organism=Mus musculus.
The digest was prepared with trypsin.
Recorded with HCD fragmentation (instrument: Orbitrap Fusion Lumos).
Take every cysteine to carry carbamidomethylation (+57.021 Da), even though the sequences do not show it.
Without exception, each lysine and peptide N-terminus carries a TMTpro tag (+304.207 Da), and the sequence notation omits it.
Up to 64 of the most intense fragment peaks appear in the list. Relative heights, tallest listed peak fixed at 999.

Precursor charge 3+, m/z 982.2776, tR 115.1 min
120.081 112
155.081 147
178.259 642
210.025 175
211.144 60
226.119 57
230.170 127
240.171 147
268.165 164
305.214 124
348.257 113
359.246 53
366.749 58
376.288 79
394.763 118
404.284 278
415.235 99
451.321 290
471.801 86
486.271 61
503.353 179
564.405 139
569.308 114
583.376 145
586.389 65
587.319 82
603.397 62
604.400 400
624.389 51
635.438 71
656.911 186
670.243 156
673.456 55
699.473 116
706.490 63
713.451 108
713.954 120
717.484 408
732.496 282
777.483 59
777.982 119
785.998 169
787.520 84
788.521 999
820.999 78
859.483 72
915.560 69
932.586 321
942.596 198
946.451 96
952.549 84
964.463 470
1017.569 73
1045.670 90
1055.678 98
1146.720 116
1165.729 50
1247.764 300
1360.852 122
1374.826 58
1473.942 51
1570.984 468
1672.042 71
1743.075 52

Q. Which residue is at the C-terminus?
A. R, that is, arginine.

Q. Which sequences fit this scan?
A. VVTIAPGLFATPLLTTLPEKVR
Probability: 0.99
Other contenders: none

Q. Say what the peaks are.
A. immonium F at 120.081 | internal PG at 155.081 | internal PL at 211.144 | internal APG at 226.119 | internal PGL at 268.165 | cleaved tag at 305.214 | a1 at 376.288 | b1 at 404.284 | internal PGLF at 415.235 | internal PGLFA at 486.271 | b2 at 503.353 | b3-H2O at 586.389 | internal PGLFAT at 587.319 | b3 at 604.400 | y8++ at 624.389 | b4-H2O at 699.473 | y3 at 706.490 | b4 at 717.484 | y11-NH3++ at 777.483 | y11++ at 785.998 | b5 at 788.521 | y5-NH3 at 915.560 | y5 at 932.586 | b7 at 942.596 | y6 at 1045.670 | b8 at 1055.678 | y7 at 1146.720 | y8 at 1247.764 | y9 at 1360.852 | b11 at 1374.826 | y10 at 1473.942 | y11 at 1570.984 | y12 at 1672.042 | y13 at 1743.075

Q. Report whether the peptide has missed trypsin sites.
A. missed=1; after K20.

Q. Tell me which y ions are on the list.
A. y3, y5, y6, y7, y8, y9, y10, y11, y12 and y13.